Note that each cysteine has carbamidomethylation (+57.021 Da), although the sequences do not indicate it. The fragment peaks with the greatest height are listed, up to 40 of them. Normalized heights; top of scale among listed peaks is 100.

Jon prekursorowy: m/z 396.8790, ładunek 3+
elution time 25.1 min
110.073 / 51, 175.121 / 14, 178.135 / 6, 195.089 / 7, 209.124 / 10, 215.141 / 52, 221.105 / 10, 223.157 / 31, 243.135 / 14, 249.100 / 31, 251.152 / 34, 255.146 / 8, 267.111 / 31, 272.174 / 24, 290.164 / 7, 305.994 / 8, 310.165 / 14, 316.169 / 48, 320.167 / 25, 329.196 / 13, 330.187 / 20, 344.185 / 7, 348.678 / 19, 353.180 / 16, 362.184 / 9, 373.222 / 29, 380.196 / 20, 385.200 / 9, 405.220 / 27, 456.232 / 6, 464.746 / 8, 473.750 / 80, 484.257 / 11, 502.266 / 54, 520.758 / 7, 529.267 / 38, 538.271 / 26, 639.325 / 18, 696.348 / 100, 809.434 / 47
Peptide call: LEHLGHETPR (confidence 99%)
PTMs: none
Formula: C51H81N17O16
Calculated monoisotopic mass: 1187.6047 Da
Share of listed intensity explained: 87%
Order taken from the database: none
Fragment annotation:
- H immonium, 110.073
- y1+, 175.121
- internal GH, 195.089
- a2+, 215.141
- internal HL-CO, 223.157
- b2+, 243.135
- internal EH-H2O, 249.100
- internal HL, 251.152
- y2-NH3+, 255.146
- internal EH, 267.111
- y2+, 272.174
- y8+++, 316.169
- y5++, 320.167
- b6++, 344.185
- y6++, 348.678
- b3-H2O+, 362.184
- y3+, 373.222
- b3+, 380.196
- y7++, 405.220
- y8-H2O++, 464.746
- y8++, 473.750
- y4-H2O+, 484.257
- y4+, 502.266
- y9-H2O++, 529.267
- y9++, 538.271
- y5+, 639.325
- y6+, 696.348
- y7+, 809.434

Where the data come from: The sample was obtained from Homo sapiens. Ions fragmented via HCD.